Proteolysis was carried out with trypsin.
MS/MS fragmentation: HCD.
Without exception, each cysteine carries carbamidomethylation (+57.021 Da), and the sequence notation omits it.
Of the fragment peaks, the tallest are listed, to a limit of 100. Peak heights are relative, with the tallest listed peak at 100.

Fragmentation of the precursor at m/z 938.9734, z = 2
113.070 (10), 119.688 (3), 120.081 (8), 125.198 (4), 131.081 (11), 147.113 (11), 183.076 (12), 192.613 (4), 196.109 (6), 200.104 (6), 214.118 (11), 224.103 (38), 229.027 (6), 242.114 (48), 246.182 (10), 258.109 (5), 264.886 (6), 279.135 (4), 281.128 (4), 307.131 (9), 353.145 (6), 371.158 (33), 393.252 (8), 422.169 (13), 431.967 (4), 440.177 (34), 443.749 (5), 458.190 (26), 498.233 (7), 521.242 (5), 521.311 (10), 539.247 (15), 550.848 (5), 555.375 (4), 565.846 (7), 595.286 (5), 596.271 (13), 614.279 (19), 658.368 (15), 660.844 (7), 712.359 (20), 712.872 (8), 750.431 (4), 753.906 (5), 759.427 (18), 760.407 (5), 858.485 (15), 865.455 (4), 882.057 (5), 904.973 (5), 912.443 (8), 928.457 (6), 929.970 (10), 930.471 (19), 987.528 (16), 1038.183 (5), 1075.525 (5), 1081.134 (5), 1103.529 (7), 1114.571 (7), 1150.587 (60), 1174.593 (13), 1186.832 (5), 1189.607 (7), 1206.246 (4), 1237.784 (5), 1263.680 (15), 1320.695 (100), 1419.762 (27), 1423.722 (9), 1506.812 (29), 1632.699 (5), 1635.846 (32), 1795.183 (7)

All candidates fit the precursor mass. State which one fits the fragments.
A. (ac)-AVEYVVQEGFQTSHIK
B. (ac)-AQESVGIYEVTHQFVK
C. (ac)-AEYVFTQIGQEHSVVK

Candidate B, (ac)-AQESVGIYEVTHQFVK. Ion matches (b and y): 2 for A, 20 for B and 2 for C.

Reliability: very strong, 99%
Fragment matches:
immonium F	120.081
y1+	147.113
a2+	214.118
b2-H2O+	224.103
b2+	242.114
y2+	246.182
int(QE)	258.109
b3-H2O+	353.145
b3+	371.158
y3+	393.252
b4-H2O+	440.177
b4+	458.190
y4+	521.311
b5-H2O+	539.247
b6-H2O+	596.271
b6+	614.279
y5+	658.368
y11++	660.844
y13++	753.906
y6+	759.427
y7+	858.485
precursor-H2O++	929.970
precursor-NH3++	930.471
y8+	987.528
y9+	1150.587
y10+	1263.680
y11+	1320.695
y12+	1419.762
y13+	1506.812
y14+	1635.846